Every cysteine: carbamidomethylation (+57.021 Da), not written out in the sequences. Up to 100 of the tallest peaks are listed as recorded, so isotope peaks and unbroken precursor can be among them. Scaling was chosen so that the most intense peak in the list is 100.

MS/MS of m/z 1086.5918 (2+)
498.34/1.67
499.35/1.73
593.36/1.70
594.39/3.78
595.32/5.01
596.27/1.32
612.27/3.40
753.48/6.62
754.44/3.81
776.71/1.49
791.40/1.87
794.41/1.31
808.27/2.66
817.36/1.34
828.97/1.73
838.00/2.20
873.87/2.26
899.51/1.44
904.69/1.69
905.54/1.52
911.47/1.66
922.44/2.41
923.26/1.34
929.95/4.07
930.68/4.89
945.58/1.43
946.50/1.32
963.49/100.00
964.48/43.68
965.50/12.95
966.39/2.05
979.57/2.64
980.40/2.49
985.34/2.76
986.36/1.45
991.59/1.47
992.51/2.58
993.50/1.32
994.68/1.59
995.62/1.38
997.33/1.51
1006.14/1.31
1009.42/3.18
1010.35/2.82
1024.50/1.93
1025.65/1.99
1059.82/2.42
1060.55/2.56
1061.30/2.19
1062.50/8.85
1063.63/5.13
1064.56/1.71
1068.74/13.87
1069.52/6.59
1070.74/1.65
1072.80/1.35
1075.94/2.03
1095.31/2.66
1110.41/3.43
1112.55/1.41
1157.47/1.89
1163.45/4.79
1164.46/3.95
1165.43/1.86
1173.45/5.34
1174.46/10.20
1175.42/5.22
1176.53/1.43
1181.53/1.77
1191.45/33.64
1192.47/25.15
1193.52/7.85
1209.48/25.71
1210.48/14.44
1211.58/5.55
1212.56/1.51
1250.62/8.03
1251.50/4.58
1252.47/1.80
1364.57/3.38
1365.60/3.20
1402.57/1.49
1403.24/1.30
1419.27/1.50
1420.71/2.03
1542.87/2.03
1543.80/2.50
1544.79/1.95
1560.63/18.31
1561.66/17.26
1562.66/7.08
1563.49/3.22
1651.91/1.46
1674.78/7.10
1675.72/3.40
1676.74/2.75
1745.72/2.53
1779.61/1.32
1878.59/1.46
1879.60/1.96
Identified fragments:
mz,ion
753.48,y6+
963.49,y8+
1062.50,y9+
1163.45,y10+
1250.62,y11+
1364.57,y12+
1560.63,y14+
1674.78,y15+
838.00,y15++
1745.72,y16+
929.95,y17++
979.57,y18++
612.27,b6+
808.27,b8+
922.44,b9+
1009.42,b10+
1110.41,b11+
1209.48,b12+
1542.87,y14-H2O+
1543.80,y14-NH3+
594.39,b6-H2O+
595.32,b6-NH3+
992.51,b10-NH3+
1191.45,b12-H2O+
596.27,b6-NH3+ isotope
754.44,y6+ isotope
923.26,b9+ isotope
964.48,y8+ isotope
993.50,b10-NH3+ isotope
1063.63,y9+ isotope
1164.46,y10+ isotope
1192.47,b12-H2O+ isotope
1210.48,b12+ isotope
1251.50,y11+ isotope
1365.60,y12+ isotope
1544.79,y14-NH3+ isotope
1561.66,y14+ isotope
1675.72,y15+ isotope
First choice: TLVIANPVNSTVPICAEVFK
Est. probability: 99%
Theoretical neutral mass: 2171.1660 Da
Share of listed intensity explained: 69%
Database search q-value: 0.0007
Measured neutral mass: 2171.169 Da
Stretches of unproven order: T1-L2, P7-V8, P13-I14, C15-K20

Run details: Cell pellets lysed in LDS buffer with bead-beating, short SDS-PAGE migration, in-gel trypsin digestion, nanoLC C18 gradient, LTQ-Orbitrap XL MS/MS. Protease used: trypsin. The fragment scans are low resolution (about ±0.5 m/z).